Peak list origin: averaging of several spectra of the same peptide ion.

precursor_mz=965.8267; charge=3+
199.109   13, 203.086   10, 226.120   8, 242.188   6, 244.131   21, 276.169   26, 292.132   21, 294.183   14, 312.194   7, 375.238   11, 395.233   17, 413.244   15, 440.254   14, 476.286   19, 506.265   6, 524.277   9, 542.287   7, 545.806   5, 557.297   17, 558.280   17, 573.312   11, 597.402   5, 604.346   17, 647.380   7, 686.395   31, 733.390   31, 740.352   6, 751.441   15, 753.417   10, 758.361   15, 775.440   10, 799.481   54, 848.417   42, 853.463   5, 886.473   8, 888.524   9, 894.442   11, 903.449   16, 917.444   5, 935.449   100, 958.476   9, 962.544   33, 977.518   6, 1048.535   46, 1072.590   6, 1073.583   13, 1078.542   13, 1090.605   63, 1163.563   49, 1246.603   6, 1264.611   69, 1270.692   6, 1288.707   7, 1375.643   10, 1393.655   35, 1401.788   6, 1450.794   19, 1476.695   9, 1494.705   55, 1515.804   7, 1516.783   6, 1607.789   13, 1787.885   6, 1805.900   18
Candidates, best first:
1) AMLKELIYQPTLTETDLSDEQTVTR: 99%
Modifications: none
Explained intensity: 81%
Cleavages seen: 19 of 24
Order taken from the database: A1-M2, L3-E5, P10-T11, T24-R25
Annotation:
199.109   13 int. PT, 203.086   10 b2, 226.120   8 int. QP, 242.188   6 int. LK, 244.131   21 none, 276.169   26 y2, 292.132   21 int. YQ, 294.183   14 int. PTL-H2O, 312.194   7 int. PTL, 375.238   11 y3, 395.233   17 none, 413.244   15 int. PTLT, 440.254   14 int. QPTL, 476.286   19 y4, 506.265   6 none, 524.277   9 none, 542.287   7 int. PTLTE, 545.806   5 b9^2+, 557.297   17 none, 558.280   17 none, 573.312   11 b5, 597.402   5 none, 604.346   17 y5, 647.380   7 none, 686.395   31 b6, 733.390   31 y6, 740.352   6 none, 751.441   15 none, 753.417   10 none, 758.361   15 none, 775.440   10 none, 799.481   54 b7, 848.417   42 y7, 853.463   5 none, 886.473   8 none, 888.524   9 none, 894.442   11 y16-H2O^2+, 903.449   16 y16^2+, 917.444   5 y8-H2O, 935.449   100 y8, 958.476   9 y17-H2O^2+, 962.544   33 b8, 977.518   6 none, 1048.535   46 y9, 1072.590   6 b9-H2O, 1073.583   13 b9-NH3, 1078.542   13 none, 1090.605   63 b9, 1163.563   49 y10, 1246.603   6 y11-H2O, 1264.611   69 y11, 1270.692   6 b11-H2O, 1288.707   7 b11, 1375.643   10 y12-H2O, 1393.655   35 y12, 1401.788   6 b12, 1450.794   19 none, 1476.695   9 y13-H2O, 1494.705   55 y13, 1515.804   7 none, 1516.783   6 none, 1607.789   13 y14, 1787.885   6 y16-H2O, 1805.900   18 y16

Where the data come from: The sample is from Escherichia coli. For these spectra the fragmentation method was HCD.